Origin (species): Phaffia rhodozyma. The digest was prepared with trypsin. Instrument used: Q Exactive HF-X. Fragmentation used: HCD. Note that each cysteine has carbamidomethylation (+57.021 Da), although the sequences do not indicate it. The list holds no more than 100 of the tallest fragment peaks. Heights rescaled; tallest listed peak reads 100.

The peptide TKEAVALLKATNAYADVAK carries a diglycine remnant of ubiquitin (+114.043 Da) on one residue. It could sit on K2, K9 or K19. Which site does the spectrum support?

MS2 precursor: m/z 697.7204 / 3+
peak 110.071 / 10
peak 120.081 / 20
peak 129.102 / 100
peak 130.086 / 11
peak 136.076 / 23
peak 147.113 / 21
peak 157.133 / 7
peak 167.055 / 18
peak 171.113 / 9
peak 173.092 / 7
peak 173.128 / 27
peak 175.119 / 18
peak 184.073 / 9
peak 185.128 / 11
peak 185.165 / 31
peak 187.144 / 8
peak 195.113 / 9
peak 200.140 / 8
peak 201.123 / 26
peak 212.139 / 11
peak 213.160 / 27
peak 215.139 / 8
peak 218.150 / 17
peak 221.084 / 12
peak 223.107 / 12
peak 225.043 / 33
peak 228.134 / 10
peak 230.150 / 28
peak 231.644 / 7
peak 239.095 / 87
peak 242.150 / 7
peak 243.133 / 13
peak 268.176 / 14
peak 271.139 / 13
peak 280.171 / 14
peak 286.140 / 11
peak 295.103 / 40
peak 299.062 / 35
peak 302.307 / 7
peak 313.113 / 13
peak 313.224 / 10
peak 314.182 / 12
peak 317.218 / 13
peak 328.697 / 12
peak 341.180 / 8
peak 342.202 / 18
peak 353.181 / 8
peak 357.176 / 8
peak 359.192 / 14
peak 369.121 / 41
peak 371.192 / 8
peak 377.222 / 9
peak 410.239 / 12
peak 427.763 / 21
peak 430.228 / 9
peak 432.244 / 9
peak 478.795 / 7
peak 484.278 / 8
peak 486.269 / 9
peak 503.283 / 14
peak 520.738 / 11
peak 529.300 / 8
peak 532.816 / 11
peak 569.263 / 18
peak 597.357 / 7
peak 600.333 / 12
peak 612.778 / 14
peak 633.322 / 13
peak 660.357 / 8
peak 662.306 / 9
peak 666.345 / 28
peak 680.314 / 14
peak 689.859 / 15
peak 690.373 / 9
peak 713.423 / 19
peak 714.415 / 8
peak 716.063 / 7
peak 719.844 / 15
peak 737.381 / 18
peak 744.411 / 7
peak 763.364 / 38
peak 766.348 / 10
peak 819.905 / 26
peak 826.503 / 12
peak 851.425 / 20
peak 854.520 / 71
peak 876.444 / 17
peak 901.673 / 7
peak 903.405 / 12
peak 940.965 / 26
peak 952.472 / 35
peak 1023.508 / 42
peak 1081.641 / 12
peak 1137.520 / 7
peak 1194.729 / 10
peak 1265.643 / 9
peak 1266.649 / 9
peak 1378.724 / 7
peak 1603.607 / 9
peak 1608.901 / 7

ion(s): b2 at 230.150, b3 at 359.192 and b7 at 713.423 | fits: K9 | does not fit: K2. Placement on K9 fits y6 at 666.345, y9 at 952.472 and y10 at 1023.508; placement on K19 does not. The modification lies on K9, hence TKEAVALLK[GG]ATNAYADVAK.

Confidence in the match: 99%
Identified fragments: y1-H2O (129.102); y1-NH3 (130.086); immonium Y (136.076); y1 (147.113); y2-H2O (200.140); y2-NH3 (201.123); b2-H2O (212.139); y2 (218.150); b2 (230.150); internal-AVA (242.150); internal-ADV (286.140); y3 (317.218); b3-H2O (341.180); internal-ADVA (357.176); b3 (359.192); internal-EAVA (371.192); b4 (430.228); y4 (432.244); y5 (503.283); b5 (529.300); b6 (600.333); y11++ (633.322); y6 (666.345); b7 (713.423); y7 (737.381); b8 (826.503); y8 (851.425); y9 (952.472); y10 (1023.508); y11 (1265.643); y11 isotope (1266.649); y12 (1378.724)